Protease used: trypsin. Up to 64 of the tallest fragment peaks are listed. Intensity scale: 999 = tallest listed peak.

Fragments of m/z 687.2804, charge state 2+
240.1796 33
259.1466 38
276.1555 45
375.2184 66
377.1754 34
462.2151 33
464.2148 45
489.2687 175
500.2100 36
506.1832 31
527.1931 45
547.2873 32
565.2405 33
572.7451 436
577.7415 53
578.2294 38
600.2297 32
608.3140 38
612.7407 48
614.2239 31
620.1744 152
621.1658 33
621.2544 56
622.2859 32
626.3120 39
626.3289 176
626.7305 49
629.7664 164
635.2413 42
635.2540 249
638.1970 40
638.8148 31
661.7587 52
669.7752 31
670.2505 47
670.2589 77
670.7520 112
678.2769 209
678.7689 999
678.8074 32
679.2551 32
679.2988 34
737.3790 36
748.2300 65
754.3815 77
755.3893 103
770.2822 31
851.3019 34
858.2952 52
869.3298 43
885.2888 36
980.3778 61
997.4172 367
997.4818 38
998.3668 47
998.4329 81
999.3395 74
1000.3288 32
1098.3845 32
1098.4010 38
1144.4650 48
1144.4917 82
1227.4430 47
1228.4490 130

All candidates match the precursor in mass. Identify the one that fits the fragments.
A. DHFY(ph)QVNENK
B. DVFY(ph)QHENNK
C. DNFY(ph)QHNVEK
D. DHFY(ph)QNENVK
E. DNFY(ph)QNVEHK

It is C, DNFY(ph)QHNVEK. Per candidate, the matched b and y ions number 3 for A, 3 for B, 16 for C, 5 for D and 10 for E.

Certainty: 99%
Assigned peaks:
276.1555  y2
375.2184  y3
489.2687  y4
626.3289  y5
754.3815  y6
997.4172  y7
1144.4917  y8
572.7451  y8^2
629.7664  y9^2
620.1744  b4
748.2300  b5
885.2888  b6
999.3395  b7
1098.4010  b8
1227.4430  b9
614.2239  b9^2
608.3140  y5-H2O
980.3778  y7-NH3
621.2544  y9-NH3^2
678.2769  precursor-H2O^2
678.7689  precursor-NH3^2